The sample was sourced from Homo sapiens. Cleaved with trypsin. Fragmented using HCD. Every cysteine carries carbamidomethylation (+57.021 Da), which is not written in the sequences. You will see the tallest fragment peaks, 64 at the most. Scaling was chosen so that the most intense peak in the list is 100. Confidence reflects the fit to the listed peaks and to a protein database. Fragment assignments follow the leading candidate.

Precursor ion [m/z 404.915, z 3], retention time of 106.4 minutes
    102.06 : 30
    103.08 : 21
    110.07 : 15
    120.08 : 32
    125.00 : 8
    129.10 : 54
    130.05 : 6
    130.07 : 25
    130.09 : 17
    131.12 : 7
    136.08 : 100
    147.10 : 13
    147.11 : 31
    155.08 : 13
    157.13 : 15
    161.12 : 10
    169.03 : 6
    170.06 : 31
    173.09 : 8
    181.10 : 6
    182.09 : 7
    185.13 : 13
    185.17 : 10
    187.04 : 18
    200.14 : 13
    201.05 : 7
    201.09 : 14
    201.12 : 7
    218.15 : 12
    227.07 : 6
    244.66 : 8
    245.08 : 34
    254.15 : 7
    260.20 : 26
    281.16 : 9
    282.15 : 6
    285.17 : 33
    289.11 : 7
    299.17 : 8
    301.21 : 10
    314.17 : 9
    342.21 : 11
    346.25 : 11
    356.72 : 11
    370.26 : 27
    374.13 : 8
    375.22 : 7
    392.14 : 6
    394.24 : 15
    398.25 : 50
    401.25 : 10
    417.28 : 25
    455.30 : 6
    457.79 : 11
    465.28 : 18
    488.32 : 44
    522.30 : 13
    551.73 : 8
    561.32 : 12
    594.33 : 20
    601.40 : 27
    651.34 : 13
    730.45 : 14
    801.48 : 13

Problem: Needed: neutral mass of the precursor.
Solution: (m/z − 1.00728) × 3 = 1211.723 Da.

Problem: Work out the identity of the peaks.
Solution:
147.11 y1
218.15 y2
346.25 y3
417.28 y4
488.32 y5
244.66 y5^2+
601.40 y6
301.21 y6^2+
730.45 y7
801.48 y8
401.25 y8^2+
457.79 y9^2+
299.17 b3
129.10 y1-18
130.09 y1-17
200.14 y2-18
201.12 y2-17
356.72 y7-18^2+
182.09 b2-18
281.16 b3-18
282.15 b3-17
394.24 b4-18
465.28 b5-18
594.33 b6-18
314.17 int LAE
342.21 int AAKA
102.06 immonium E

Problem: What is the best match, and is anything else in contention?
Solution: QAVLAELAAKAK
Match confidence: confident

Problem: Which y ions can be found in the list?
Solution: y1, y2, y3, y4, y5, y6, y7, y8 and y9.

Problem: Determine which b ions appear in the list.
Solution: b3.

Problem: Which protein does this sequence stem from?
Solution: Alanine aminotransferase 1 (GPT, P24298), residues 380 to 391.

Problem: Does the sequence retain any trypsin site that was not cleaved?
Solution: 1 missed: after K10.